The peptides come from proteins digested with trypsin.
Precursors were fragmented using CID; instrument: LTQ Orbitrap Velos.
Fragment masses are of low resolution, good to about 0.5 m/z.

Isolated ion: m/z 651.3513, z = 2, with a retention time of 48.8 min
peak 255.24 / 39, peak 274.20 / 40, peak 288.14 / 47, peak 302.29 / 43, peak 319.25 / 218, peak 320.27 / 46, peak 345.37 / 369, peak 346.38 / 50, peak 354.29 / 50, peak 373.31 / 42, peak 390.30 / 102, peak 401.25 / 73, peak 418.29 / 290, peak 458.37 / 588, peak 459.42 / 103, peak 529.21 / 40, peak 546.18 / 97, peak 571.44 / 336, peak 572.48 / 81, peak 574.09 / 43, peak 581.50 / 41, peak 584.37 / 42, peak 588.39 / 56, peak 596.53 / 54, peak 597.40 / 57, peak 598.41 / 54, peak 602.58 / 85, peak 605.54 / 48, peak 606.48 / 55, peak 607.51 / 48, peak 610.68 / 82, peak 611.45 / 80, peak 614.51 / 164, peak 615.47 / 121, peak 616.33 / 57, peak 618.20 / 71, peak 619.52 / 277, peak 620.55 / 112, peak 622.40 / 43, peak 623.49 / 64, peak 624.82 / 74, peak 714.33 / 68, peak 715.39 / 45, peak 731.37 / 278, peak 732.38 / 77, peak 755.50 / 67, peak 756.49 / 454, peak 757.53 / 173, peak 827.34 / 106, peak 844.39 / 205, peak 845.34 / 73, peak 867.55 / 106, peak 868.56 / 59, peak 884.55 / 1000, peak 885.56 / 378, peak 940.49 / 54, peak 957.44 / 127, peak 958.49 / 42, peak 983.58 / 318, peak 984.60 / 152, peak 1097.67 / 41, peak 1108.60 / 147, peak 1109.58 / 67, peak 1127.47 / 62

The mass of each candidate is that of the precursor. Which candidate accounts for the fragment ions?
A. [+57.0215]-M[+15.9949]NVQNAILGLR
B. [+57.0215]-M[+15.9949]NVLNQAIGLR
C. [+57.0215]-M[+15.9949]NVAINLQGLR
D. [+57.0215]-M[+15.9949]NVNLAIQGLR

Answer: A, [+57.0215]-M[+15.9949]NVQNAILGLR. b and y ions matched in the spectrum: 15 for A, 12 for B, 10 for C and 9 for D.

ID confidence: 0.85
Ion assignments:
- y8, 884.55
- y4, 458.37
- y7, 756.49
- y8 13C, 885.56
- y3, 345.37
- y5, 571.44
- y9, 983.58
- b3, 418.29
- b6, 731.37
- b2, 319.25
- b7, 844.39
- y7 13C, 757.53
- y9 13C, 984.60
- b8, 957.44
- y8-NH3, 867.55
- b7-NH3, 827.34
- y4 13C, 459.42
- a3, 390.30
- b4, 546.18
- y5 13C, 572.48
- b6 13C, 732.38
- b7 13C, 845.34
- b3-NH3, 401.25
- b6-NH3, 714.33
- b10, 1127.47
- y8-NH3 13C, 868.56
- b8-NH3, 940.49
- y2, 288.14
- b8 13C, 958.49
- y10, 1097.67
- b4-NH3, 529.21